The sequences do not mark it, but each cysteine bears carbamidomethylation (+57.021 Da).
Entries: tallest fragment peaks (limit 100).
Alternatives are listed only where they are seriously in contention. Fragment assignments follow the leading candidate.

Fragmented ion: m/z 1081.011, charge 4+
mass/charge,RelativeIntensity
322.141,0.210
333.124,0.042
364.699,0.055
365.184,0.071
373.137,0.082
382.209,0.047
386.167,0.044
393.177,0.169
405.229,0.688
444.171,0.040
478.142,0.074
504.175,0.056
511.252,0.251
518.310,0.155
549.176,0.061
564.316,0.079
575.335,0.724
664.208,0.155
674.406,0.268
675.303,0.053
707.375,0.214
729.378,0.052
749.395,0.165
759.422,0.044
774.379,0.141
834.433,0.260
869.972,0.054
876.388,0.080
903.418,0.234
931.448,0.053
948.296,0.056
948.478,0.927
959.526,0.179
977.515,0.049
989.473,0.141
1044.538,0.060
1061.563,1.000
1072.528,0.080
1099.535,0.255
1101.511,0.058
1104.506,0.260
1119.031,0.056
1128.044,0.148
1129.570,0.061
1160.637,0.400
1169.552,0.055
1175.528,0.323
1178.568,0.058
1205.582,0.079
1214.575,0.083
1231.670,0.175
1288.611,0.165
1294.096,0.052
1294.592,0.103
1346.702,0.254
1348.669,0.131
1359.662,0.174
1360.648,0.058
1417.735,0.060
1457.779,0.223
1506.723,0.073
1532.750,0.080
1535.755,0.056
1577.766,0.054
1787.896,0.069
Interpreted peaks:
y3 405.229
y4 518.310
y5 575.335
y6 674.406
y7 834.433
y8 948.478
y9 1061.563
y10 1160.637
y11 1231.670
y12 1346.702
y13 1417.735
y14 1532.750
b3 322.141
b4 393.177
b7 675.303
b8 774.379
b9 903.418
b11 1099.535
b21++ 1128.044
b22++ 1178.568
b24++ 1294.096
y8-NH3 931.448
y9-NH3 1044.538
b21-H2O++ 1119.031
b22-H2O++ 1169.552
b23-NH3++ 1205.582
a4 365.184
internal TAC 333.124
internal ADAD 373.137
internal PGQV 382.209
internal CMAD 478.142
internal PGQVE 511.252
b24++ 13C 1294.592
Candidates, best first:
  TYGAPGQVEPVPCNVRDDLSVTACMADADAVINCVGIMVR, probability 0.99
Mods: only the fixed ones
Theoretical neutral mass: 4320.0106 Da
Bond coverage: 21 of 39
Protein match: NAD-dependent epimerase/dehydratase (Pden_0492, A1AZB0)
Residues: 46-85
Neutral mass: 4320.015 Da

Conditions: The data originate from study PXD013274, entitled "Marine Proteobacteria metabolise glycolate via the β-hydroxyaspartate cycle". The sample is from Paracoccus denitrificans PD1222. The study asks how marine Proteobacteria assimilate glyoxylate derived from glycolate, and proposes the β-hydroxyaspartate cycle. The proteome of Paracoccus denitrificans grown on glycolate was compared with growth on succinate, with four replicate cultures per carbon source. Proteins were digested with trypsin. The peptides were measured on Q Exactive.